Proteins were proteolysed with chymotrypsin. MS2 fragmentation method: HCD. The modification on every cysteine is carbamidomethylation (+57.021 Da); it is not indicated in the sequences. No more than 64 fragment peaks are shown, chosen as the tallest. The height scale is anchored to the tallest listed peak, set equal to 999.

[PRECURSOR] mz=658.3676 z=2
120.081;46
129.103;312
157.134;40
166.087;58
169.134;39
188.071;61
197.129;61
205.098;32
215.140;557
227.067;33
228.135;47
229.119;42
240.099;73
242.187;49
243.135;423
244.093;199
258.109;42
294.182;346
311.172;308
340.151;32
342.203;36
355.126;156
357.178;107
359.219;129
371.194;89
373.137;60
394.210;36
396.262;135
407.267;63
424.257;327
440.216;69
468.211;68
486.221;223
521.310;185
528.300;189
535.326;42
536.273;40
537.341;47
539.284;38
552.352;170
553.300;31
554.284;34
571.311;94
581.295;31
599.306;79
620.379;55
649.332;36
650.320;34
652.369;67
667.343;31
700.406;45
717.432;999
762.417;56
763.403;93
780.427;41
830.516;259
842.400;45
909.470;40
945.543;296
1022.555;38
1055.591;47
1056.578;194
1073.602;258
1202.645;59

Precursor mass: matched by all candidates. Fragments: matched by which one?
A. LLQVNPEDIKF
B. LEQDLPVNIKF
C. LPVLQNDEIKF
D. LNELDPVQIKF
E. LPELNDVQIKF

Option B, LEQDLPVNIKF.

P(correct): 99%
Peak identities: F immonium = 120.081, y_1 = 166.087, PV-CO internal = 169.134, PV internal = 197.129, a_2 = 215.140, NI internal = 228.135, DL internal = 229.119, EQ-H2O internal = 240.099, IK internal = 242.187, b_2 = 243.135, QD internal = 244.093, EQ internal = 258.109, y_2 = 294.182, PVN internal = 311.172, EQD-H2O internal = 355.126, QDL internal = 357.178, y_6++ = 359.219, b_3 = 371.194, EQD internal = 373.137, y_3 = 407.267, LPVN internal = 424.257, b_4-H2O = 468.211, b_4 = 486.221, y_4 = 521.310, y_9-H2O++ = 528.300, PVNIK internal = 552.352, a_5 = 571.311, b_5-H2O = 581.295, b_5 = 599.306, y_5 = 620.379, y_6-NH3 = 700.406, y_6 = 717.432, y_7 = 830.516, b_8 = 909.470, y_8 = 945.543, b_9 = 1022.555, y_9-H2O = 1055.591, y_9-NH3 = 1056.578, y_9 = 1073.602, y_10 = 1202.645